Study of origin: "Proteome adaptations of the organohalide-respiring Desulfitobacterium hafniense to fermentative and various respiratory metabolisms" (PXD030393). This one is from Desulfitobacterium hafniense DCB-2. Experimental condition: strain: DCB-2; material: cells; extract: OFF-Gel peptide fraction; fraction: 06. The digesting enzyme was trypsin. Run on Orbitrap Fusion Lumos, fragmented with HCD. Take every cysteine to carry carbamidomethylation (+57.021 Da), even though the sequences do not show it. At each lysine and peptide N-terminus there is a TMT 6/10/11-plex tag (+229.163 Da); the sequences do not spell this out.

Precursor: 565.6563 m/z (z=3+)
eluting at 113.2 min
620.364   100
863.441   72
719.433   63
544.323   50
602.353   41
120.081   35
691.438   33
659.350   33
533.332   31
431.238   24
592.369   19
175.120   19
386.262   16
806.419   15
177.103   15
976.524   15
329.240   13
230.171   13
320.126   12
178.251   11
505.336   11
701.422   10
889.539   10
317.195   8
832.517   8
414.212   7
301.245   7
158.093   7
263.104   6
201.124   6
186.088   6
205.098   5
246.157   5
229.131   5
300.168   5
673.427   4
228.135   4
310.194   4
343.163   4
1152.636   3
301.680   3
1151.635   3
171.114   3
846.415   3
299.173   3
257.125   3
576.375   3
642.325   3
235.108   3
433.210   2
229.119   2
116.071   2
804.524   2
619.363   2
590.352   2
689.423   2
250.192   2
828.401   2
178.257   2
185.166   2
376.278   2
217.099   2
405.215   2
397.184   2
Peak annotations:
| m/z | ion |
|---|---|
| 175.120 | y1 |
| 246.157 | y2 |
| 317.195 | y3 |
| 431.238 | y4 |
| 544.323 | y5 |
| 659.350 | y6 |
| 806.419 | y7 |
| 863.441 | y8 |
| 976.524 | y9 |
| 329.240 | b1 |
| 386.262 | b2 |
| 533.332 | b3 |
| 620.364 | b4 |
| 719.433 | b5 |
| 832.517 | b6 |
| 889.539 | b7 |
| 1151.635 | b9 |
| 158.093 | y1-NH3 |
| 229.131 | y2-NH3 |
| 300.168 | y3-NH3 |
| 414.212 | y4-NH3 |
| 642.325 | y6-NH3 |
| 846.415 | y8-NH3 |
| 602.353 | b4-H2O |
| 701.422 | b5-H2O |
| 301.245 | a1 |
| 505.336 | a3 |
| 592.369 | a4 |
| 691.438 | a5 |
| 804.524 | a6 |
| 171.114 | internal-IG |
| 177.103 | internal-GF-CO |
| 186.088 | internal-NA |
| 201.124 | internal-DI-CO |
| 205.098 | internal-GF |
| 217.099 | internal-FS-H2O |
| 228.135 | internal-IN |
| 229.119 | internal-DI |
| 235.108 | internal-FS |
| 257.125 | internal-NAA |
| 263.104 | internal-FD |
| 299.173 | internal-INA |
| 320.126 | internal-GFD |
| 343.163 | internal-DIN |
| 433.210 | internal-IGFD |
| 120.081 | F immonium |
| 230.171 | cleaved tag |
| 1152.636 | b9 iso1 |
Putative peptide: VGFSVIGFDINAAR
Confidence: 99%
Other possibilities: none
Formula: C75[13C]4H124N19[15N]O21 | Calculated mass: 1693.9354 Da | Intensity explained: 94% | Bonds covered: 13 of 13 | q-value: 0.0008 | Organism: Desulfitobacterium hafniense